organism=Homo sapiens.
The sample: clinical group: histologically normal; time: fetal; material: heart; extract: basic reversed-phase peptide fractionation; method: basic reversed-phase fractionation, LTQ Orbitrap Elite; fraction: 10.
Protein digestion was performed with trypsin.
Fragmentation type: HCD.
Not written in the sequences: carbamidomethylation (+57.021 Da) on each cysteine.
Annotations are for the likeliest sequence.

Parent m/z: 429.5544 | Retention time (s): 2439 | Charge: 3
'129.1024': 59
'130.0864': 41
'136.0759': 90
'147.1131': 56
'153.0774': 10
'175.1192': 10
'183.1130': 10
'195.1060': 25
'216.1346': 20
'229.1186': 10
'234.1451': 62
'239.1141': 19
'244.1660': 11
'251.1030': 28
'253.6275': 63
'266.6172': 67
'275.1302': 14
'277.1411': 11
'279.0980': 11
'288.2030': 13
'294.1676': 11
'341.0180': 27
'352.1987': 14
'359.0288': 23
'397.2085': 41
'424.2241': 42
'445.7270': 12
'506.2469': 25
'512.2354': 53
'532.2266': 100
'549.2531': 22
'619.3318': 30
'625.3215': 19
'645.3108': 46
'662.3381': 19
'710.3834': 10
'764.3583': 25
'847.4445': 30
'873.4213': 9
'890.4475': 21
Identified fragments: 129.1024 y1-H2O | 130.0864 y1-NH3 | 136.0759 imm(Y) | 147.1131 y1 | 153.0774 a1 | 216.1346 y2-H2O | 229.1186 internal-DL | 234.1451 y2 | 251.1030 internal-YS | 266.6172 b4-NH3^2 | 275.1302 b4^2 | 279.0980 internal-DY | 397.2085 y3 | 445.7270 b7^2 | 512.2354 y4 | 532.2266 b4-NH3 | 549.2531 b4 | 625.3215 y5 | 645.3108 b5-NH3 | 662.3381 b5 | 873.4213 b7-NH3 | 890.4475 b7
Top hit: (carb)-HRPDLIDYSK
Confidence: very high, 99%
PTMs: carbamylation on the N-terminus; Calculated mass: 1285.6415 Da; Error: -0.1 ppm; From protein: Alpha-actinin-2 (ACTN2, P35609); Position in protein: 193-202; Neutral mass: 1285.641 Da; Stretches of unproven order: H1-D4